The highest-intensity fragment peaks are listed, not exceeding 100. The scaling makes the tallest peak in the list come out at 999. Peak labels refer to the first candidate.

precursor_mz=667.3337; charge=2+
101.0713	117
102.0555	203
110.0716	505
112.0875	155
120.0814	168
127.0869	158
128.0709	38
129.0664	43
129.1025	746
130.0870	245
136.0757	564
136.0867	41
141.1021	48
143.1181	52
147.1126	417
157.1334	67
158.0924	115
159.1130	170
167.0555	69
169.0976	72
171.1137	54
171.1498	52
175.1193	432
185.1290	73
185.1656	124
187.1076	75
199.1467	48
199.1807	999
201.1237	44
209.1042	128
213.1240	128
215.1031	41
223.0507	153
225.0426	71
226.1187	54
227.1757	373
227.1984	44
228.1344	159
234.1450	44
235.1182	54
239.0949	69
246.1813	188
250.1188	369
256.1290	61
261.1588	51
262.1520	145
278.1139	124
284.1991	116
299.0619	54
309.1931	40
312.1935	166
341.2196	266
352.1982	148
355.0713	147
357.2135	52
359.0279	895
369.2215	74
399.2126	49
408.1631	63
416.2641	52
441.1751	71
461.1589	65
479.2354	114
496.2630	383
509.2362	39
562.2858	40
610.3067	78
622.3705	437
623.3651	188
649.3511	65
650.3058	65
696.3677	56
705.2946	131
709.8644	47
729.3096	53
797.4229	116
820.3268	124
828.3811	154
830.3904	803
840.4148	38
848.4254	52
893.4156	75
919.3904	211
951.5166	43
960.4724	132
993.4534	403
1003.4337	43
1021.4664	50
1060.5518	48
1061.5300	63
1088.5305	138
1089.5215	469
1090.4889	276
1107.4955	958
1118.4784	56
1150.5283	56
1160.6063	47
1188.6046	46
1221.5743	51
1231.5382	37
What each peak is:
110.0716 immonium H
112.0875 immonium R-NH3
136.0757 immonium Y
158.0924 y1-NH3
175.1193 y1
199.1807 a2
227.1757 b2
262.1520 y2
341.2196 b3
399.2126 y3
441.1751 int. NYY
479.2354 y4-NH3
496.2630 y4
610.3067 y5
830.3904 y7
993.4534 y8
1107.4955 y9
Best hit: LINYYGNPHSR
Certainty: 99%
Lower-ranked matches: none close
Theoretical neutral mass: 1332.6575 Da
Precursor mass error: -3.5 ppm
Explained intensity: 39%
Backbone bonds with an ion: 8 of 10
Order not fixed by the main ion series: Y5-G6

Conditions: The sample was prepared from Homo sapiens. Recorded for this sample: material: liver tissue; method: LC-MS/MS, Q Exactive HF. Fragmentation was carried out by HCD.